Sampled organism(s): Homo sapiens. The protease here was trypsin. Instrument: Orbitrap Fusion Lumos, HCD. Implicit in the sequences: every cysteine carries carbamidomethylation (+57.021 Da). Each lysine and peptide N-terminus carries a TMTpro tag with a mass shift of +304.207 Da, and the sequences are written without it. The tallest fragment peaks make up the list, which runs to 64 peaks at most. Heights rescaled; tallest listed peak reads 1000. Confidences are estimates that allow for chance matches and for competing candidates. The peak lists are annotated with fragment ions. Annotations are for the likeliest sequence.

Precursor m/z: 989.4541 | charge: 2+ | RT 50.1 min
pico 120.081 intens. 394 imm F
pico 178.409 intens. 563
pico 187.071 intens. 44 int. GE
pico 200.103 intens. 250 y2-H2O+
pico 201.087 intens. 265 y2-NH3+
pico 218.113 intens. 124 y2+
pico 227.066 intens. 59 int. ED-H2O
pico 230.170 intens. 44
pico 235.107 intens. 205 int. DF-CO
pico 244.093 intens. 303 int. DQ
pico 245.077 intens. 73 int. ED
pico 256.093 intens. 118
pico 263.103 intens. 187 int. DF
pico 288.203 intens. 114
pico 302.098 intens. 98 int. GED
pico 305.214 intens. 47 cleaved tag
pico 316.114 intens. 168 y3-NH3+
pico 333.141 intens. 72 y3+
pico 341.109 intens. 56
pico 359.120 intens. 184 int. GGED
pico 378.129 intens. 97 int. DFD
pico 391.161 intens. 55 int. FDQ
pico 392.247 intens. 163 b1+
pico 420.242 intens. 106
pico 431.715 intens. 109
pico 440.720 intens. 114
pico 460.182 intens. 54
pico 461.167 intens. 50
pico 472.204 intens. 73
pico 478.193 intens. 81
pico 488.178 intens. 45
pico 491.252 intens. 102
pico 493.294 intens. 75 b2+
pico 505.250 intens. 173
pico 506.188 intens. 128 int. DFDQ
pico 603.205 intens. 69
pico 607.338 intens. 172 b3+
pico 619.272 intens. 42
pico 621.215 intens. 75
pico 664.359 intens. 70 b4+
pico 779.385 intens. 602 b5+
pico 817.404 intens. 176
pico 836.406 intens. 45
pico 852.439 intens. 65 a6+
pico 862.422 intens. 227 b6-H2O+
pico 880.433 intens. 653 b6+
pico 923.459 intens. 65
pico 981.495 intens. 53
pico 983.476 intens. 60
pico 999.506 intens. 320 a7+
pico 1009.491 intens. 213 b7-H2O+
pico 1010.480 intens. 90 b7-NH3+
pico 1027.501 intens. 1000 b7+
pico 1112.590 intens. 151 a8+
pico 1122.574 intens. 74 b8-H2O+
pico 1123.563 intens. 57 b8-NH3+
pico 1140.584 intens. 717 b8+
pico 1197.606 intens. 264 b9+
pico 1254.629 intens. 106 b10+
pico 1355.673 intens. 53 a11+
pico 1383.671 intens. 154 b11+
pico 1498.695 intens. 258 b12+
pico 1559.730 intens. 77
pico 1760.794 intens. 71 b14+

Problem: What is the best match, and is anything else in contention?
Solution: STNGDTFLGGEDFDQA
Confidence: very high

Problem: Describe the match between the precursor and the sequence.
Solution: Theoretical m/z 989.4535; mass error +0.6 ppm.

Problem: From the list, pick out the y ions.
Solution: y2 and y3.